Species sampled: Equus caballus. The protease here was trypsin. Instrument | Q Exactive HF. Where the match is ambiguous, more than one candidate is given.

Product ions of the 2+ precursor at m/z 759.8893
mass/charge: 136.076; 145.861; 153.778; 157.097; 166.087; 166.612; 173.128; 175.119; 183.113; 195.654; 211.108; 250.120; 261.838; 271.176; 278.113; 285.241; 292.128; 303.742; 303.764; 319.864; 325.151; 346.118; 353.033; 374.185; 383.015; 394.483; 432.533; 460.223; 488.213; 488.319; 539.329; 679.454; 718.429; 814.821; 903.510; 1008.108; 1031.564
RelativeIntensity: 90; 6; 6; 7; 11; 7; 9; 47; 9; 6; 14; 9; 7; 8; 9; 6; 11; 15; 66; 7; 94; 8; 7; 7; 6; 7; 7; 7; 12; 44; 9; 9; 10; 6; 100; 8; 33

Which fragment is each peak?
y1 +R = 175.119, y4 +SLI = 488.319, y6 +MV = 718.429, y8 +GQ = 903.510, y9 +Q = 1031.564, b2 +(pyro)-QV = 211.108, b3 +N = 325.151, b4 +Y = 488.213, y2-NH3 = 271.176, a2 = 183.113, a4 = 460.223, int(NY-CO) = 250.120, int(NY) = 278.113, int(YQ) = 292.128, Imm-Y = 136.076

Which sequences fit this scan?
(pyro)-QVNYQGQMVSLIR
Confidence: 99%

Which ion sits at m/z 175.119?
m/z 175.119 = y1; the last residue (R), charge 1+.

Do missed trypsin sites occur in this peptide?
None present.